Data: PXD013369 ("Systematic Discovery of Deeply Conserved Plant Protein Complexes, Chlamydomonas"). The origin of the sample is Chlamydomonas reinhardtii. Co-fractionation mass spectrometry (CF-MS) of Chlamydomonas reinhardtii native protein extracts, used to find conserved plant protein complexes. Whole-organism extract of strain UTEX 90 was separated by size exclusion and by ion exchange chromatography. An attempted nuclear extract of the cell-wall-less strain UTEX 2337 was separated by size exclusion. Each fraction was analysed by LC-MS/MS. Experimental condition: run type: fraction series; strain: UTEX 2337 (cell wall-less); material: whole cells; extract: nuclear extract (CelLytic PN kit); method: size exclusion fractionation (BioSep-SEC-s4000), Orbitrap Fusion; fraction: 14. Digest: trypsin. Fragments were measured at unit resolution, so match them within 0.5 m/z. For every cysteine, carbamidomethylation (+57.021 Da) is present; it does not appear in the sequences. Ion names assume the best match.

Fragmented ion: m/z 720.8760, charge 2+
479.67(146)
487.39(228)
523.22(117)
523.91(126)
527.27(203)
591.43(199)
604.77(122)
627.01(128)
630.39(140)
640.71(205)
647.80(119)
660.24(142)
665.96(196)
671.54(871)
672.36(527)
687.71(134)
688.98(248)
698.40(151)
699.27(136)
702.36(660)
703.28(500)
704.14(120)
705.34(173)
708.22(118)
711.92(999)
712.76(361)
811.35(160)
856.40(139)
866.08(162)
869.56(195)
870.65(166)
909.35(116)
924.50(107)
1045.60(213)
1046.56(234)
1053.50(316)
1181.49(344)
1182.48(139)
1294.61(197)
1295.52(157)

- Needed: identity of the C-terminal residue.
  Lysine, written K.

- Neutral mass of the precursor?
  Using (m/z − 1.00728) × 2, the mass is 1439.737 Da.

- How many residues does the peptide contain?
  12 amino acid residues.

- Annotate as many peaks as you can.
  630.39 -> y5, 856.40 -> y7 +PE, 811.35 -> b7, 924.50 -> b8 +L, 1053.50 -> b9 +E, 1181.49 -> b10 +Q, 591.43 -> b10^2+, 1294.61 -> b11 +I, 711.92 -> precursor-H2O^2+, 1182.48 -> b10 isotope, 1295.52 -> b11 isotope

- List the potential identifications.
  - NANERPELEQIK | 99%

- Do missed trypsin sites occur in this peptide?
  It has none.